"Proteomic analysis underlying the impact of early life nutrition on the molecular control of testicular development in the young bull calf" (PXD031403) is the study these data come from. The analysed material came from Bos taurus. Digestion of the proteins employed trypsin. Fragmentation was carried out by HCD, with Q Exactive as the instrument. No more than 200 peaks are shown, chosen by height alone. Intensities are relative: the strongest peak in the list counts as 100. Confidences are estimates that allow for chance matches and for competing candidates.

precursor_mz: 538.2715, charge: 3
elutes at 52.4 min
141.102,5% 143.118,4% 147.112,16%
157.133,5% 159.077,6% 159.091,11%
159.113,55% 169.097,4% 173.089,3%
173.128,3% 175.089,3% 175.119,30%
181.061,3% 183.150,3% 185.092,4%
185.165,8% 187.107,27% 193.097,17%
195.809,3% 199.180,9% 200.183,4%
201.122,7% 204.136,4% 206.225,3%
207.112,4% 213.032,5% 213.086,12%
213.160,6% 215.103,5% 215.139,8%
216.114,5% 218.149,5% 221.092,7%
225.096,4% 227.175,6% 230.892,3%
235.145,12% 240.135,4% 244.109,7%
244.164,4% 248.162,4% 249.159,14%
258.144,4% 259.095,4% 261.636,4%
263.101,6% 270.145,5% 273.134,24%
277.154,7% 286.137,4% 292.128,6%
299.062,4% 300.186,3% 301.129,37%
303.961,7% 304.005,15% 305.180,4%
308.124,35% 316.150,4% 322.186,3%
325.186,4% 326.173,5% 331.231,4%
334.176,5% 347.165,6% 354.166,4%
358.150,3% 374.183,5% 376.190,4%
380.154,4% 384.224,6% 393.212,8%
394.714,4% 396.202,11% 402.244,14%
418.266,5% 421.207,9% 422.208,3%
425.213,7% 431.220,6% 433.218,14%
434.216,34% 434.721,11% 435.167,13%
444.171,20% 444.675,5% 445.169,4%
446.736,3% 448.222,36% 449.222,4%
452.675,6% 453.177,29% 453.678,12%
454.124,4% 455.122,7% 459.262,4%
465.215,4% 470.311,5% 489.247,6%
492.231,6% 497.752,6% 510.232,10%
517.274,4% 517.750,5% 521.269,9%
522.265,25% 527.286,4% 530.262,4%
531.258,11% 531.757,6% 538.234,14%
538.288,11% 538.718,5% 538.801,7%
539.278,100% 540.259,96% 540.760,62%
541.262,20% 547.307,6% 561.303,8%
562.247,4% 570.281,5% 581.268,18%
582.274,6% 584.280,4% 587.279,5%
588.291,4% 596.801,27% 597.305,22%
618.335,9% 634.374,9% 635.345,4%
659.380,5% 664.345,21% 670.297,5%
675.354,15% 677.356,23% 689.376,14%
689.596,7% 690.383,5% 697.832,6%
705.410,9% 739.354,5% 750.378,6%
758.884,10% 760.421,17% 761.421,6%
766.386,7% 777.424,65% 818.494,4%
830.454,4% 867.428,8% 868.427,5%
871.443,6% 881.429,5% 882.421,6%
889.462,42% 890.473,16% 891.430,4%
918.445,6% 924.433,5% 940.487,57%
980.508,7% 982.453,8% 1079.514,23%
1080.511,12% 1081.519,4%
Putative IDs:
1. SGYLLPDTK(+57.02)AYGDR	90%
PTMs: carbamidomethylation on K9 | Theoretical neutral mass: 1611.7893 Da | Mass error: +2.1 ppm | Matched intensity: 28% | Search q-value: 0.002 | Protein: Endoplasmin (HSP90B1, Q95M18) | Taxon: Bos taurus
Fragment ions:
- y1, 175.119
- AYG internal, 292.128
- b3, 308.124
- LPD internal, 326.173
- GYL internal, 334.176
- y3, 347.165
- a4, 393.212
- b4, 421.207
- b4 isotope, 422.208
- y7-H2O++, 425.213
- y7++, 434.216
- y7++ isotope, 434.721
- y4, 510.232
- TK(+57.02)AY internal, 521.269
- y9-H2O++, 531.258
- y9-H2O++ isotope, 531.757
- y9++, 540.259
- y9++ isotope, 540.760
- y9++ 2nd isotope, 541.262
- y5, 581.268
- y5 isotope, 582.274
- y10-NH3++, 588.291
- y10++, 596.801
- y10++ isotope, 597.305
- y6, 766.386
- y7, 867.428
- y7 isotope, 868.427
- y8, 982.453
- y9, 1079.514
- y9 isotope, 1080.511
- y9 2nd isotope, 1081.519